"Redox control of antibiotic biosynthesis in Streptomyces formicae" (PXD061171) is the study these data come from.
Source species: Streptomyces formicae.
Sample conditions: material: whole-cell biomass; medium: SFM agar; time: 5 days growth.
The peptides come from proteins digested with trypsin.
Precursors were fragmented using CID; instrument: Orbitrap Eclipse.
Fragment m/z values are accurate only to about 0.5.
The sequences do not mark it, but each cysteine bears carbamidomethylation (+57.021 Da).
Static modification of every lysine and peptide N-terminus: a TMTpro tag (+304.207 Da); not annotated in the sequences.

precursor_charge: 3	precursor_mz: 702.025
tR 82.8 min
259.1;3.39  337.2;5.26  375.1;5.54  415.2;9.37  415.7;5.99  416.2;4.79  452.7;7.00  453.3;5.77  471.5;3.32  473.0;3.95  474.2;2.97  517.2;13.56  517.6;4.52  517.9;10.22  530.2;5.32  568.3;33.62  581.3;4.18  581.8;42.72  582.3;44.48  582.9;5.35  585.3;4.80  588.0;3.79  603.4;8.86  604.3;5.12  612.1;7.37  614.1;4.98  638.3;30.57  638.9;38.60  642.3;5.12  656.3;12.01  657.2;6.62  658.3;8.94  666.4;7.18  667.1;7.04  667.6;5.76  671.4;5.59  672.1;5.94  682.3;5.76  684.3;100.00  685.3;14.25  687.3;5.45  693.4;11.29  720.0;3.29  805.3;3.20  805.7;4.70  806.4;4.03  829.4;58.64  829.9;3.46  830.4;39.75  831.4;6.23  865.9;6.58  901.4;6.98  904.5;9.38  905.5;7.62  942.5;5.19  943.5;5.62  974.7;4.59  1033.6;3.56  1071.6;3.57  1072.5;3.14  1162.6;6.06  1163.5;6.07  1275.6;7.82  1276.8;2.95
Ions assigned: 375.1: y3, 603.4: y5, 829.4: y7, 415.2: y7^2+, 942.5: y8, 1071.6: y9, 904.5: b5, 1033.6: b6, 517.2: b6^2+, 1162.6: b7, 581.8: b7^2+, 1275.6: b8, 638.3: b8^2+, 585.3: y5-H2O, 658.3: b3-H2O, 1276.8: b8 13C
Best match: EIEEVEELPEEVAER, probability 99%
Modifications: only the fixed ones
Molecular formula: C84[13C]7H147N19[15N]2O35
Theoretical neutral mass: 2103.0544 Da
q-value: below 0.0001
Species: Streptomyces formicae
Precursor neutral mass: 2103.053 Da